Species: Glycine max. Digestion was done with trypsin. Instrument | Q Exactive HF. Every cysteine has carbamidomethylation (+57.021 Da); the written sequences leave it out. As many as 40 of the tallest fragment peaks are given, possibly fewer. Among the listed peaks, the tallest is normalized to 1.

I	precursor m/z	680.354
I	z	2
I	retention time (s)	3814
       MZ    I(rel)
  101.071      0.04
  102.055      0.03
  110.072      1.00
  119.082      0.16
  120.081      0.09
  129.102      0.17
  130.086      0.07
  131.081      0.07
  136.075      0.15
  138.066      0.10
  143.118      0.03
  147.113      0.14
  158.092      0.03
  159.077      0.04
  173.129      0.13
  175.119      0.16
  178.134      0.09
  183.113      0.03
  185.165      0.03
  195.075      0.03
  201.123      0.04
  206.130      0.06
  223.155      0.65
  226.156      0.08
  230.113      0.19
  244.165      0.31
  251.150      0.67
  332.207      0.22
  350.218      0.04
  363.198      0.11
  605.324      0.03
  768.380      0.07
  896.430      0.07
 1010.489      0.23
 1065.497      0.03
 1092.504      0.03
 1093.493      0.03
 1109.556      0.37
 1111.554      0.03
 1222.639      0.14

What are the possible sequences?
HLVNQYLESTR
Probability correct: 0.99

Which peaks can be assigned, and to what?
Q immonium: 101.071
E immonium: 102.055
H immonium: 110.072
Y immonium: 136.075
y1-NH3: 158.092
y1: 175.119
a2: 223.155
b2: 251.150
b3-H2O: 332.207
b3: 350.218
y3: 363.198
y5: 605.324
y6: 768.380
y8: 1010.489
y9: 1109.556
y10: 1222.639

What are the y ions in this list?
y1, y3, y5, y6, y8, y9 and y10.

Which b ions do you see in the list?
b2 and b3.